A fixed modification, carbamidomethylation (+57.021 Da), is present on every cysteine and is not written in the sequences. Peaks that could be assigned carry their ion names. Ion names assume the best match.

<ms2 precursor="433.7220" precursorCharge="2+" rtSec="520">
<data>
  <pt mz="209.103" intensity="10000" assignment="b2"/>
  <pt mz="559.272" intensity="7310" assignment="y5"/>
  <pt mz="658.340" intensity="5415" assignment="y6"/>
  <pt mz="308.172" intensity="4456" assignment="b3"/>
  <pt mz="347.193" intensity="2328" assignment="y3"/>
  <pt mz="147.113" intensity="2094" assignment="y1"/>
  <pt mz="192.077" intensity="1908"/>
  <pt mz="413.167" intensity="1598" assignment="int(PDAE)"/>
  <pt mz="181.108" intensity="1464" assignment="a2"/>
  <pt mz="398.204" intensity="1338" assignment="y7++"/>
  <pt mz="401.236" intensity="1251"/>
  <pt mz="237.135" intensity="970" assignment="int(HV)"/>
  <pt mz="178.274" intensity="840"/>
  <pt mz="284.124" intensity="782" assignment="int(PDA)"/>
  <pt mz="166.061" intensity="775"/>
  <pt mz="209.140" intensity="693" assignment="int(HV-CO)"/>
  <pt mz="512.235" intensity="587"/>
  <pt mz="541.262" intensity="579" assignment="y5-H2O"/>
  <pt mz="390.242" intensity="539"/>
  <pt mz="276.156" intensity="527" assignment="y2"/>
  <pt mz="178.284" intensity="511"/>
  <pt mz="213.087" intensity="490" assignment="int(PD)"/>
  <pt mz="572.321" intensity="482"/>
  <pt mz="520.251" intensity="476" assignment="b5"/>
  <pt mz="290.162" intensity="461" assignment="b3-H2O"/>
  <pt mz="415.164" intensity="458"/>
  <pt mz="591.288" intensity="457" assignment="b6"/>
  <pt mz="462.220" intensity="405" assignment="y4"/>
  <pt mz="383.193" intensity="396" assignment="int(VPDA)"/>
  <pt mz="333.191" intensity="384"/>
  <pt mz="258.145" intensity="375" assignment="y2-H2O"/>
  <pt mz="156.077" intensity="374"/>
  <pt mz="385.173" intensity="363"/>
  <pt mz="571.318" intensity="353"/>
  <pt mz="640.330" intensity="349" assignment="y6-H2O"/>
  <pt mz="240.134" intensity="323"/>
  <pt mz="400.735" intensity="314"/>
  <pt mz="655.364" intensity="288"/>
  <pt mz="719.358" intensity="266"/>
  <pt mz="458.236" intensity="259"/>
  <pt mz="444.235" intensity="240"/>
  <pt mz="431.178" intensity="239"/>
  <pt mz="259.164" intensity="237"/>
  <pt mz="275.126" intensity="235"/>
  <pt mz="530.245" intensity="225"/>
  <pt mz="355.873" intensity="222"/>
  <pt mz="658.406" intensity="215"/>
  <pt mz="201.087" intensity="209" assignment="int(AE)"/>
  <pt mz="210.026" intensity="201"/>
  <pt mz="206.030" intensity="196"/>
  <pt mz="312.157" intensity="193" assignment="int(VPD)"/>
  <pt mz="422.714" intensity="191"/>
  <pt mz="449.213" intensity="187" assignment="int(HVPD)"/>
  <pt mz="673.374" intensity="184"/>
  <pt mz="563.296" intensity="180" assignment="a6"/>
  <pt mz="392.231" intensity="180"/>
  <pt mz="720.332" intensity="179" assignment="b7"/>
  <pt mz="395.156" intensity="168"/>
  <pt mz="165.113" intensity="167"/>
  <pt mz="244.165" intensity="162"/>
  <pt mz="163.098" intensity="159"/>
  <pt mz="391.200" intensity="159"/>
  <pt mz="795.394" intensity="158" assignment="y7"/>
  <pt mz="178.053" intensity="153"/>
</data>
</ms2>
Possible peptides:
1. AHVPDAEK (prob. 99%)
Mods: none
Calculated mass: 865.4294 Da
Mass error: +0.1 ppm
Share of listed intensity explained: 76%
Bond coverage: 7 of 7
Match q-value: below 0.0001
Protein's organism: Homo sapiens
Order not shown by the fragments: none

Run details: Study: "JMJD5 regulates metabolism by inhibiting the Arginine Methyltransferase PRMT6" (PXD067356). Species listed for the study: Homo sapiens and Mus musculus. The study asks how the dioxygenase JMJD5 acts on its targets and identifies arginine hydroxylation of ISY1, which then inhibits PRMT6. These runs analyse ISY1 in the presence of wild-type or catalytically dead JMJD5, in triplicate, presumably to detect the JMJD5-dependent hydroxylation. Conditions of this sample: genotype: JMJD5 catalytically dead mutant. Digestion was done with trypsin. For these measurements the instrument was Orbitrap Fusion Lumos and fragmentation was done by HCD.